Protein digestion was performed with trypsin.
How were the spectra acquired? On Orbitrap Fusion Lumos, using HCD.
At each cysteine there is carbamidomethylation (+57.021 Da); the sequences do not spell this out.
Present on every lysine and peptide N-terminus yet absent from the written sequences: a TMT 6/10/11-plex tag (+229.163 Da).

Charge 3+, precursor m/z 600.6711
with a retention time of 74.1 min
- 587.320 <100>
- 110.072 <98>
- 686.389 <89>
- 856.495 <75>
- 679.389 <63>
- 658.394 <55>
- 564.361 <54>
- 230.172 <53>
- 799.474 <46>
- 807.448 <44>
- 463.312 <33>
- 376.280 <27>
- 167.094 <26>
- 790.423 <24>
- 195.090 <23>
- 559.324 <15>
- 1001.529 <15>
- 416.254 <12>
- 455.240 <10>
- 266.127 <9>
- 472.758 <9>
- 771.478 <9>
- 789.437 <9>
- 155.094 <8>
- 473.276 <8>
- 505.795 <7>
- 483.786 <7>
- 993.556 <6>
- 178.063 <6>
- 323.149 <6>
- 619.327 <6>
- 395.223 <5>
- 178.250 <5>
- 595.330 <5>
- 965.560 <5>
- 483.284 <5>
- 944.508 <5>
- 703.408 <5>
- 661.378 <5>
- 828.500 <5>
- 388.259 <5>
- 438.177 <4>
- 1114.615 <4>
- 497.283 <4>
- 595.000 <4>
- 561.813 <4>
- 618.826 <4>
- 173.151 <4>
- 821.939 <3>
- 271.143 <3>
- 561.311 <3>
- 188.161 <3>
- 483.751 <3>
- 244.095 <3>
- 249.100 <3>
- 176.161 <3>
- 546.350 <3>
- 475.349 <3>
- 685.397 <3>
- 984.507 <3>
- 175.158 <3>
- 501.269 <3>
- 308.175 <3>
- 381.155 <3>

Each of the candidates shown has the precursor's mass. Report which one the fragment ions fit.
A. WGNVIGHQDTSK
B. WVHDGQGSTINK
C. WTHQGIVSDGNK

Which one? A, WGNVIGHQDTSK. Matched b and y ions: 20 for A, 2 for B and 2 for C.

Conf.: 0.99
Annotated peaks: 110.072 imm H; 167.094 GH-28 internal; 195.090 GH internal; 230.172 intact tag; 244.095 QD internal; 266.127 HQ internal; 271.143 GNV internal; 308.175 IGH internal; 323.149 GHQ internal; 376.280 y1; 381.155 HQD internal; 388.259 a1; 395.223 y5-18^2; 416.254 b1; 438.177 GHQD internal; 463.312 y2; 472.758 y6^2; 473.276 b2; 497.283 b7^2; 501.269 y7^2; 546.350 y3-18; 559.324 a3; 561.311 b8^2; 561.813 b8^2+i; 564.361 y3; 587.320 b3; 595.000 parent-17^3; 595.330 parent-17^3+i; 618.826 b9^2; 619.327 b9^2+i; 658.394 a4; 661.378 y4-18; 679.389 y4; 686.389 b4; 771.478 a5; 789.437 y5-18; 790.423 y5-17; 799.474 b5; 807.448 y5; 828.500 a6; 856.495 b6; 944.508 y6; 965.560 a7; 984.507 y7-17; 993.556 b7; 1001.529 y7; 1114.615 y8